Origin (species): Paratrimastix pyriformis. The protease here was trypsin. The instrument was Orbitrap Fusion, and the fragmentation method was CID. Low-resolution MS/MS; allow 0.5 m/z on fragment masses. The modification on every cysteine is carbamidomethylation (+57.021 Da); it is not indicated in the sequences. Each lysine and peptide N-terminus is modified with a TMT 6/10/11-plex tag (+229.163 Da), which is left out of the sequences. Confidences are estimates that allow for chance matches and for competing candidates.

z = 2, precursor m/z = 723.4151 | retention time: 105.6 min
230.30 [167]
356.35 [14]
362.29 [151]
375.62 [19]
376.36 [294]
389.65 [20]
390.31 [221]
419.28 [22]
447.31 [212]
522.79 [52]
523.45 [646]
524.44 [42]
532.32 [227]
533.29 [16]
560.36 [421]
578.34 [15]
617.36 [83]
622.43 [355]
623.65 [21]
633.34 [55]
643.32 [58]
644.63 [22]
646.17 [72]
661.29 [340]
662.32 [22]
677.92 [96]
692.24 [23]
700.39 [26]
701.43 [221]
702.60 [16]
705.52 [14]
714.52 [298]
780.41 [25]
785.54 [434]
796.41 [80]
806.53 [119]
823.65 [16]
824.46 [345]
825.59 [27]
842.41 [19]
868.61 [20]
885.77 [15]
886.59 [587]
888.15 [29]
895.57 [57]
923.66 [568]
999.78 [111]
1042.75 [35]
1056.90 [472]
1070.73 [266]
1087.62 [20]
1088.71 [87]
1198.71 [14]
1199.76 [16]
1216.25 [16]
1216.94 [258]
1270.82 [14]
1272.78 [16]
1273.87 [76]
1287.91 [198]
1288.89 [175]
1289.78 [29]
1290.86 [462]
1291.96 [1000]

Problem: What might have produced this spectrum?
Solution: CGLTYVFK
Estimated confidence: firm

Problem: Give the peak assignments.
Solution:
362.29 → a1
376.36 → y1
390.31 → b1
419.28 → a2
447.31 → b2
523.45 → y2
524.44 → y2 M+1
532.32 → a3
560.36 → b3
622.43 → y3
633.34 → a4
643.32 → b4-H2O
661.29 → b4
662.32 → b4 M+1
714.52 → prec-H2O(2+)
785.54 → y4
796.41 → a5
806.53 → b5-H2O
824.46 → b5
825.59 → b5 M+1
868.61 → y5-H2O
886.59 → y5
895.57 → a6
923.66 → b6
999.78 → y6
1056.90 → y7
1070.73 → b7